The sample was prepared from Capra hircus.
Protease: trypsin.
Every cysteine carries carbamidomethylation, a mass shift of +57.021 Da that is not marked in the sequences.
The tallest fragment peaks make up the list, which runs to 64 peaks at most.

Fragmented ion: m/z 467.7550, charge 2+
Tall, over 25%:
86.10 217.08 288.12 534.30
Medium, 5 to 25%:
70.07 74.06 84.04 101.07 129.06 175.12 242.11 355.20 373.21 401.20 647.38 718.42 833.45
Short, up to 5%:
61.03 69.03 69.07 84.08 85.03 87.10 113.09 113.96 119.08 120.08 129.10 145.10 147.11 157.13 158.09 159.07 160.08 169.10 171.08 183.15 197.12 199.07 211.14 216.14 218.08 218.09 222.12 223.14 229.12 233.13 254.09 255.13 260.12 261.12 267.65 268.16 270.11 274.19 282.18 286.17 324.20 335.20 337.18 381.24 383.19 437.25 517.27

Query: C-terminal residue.
R, that is, arginine.

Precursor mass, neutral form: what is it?
933.495 Da, i.e. (m/z − 1.00728) × 2.

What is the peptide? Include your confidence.
TN(+0.98)AIPYVR
Probability: 99%

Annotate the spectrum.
[(70.07, "imm(P)"), (74.06, "a1"), (86.10, "imm(L/I)"), (87.10, "imm(L/I) isotope"), (158.09, "y1-NH3"), (175.12, "y1"), (183.15, "internal IP-CO"), (199.07, "b2-H2O"), (211.14, "internal IP"), (217.08, "b2"), (233.13, "internal PY-CO"), (260.12, "a3"), (261.12, "internal PY"), (267.65, "y4²⁺"), (270.11, "b3-H2O"), (274.19, "y2"), (282.18, "internal AIP"), (288.12, "b3"), (324.20, "y5²⁺"), (373.21, "a4"), (383.19, "b4-H2O"), (401.20, "b4"), (437.25, "y3"), (517.27, "y4-NH3"), (534.30, "y4"), (647.38, "y5"), (718.42, "y6"), (833.45, "y7")]

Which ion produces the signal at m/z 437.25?
Ion: y3. m/z: 437.25. Corresponds to the last 3 residues (YVR), charge 1+.

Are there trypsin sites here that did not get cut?
No, none.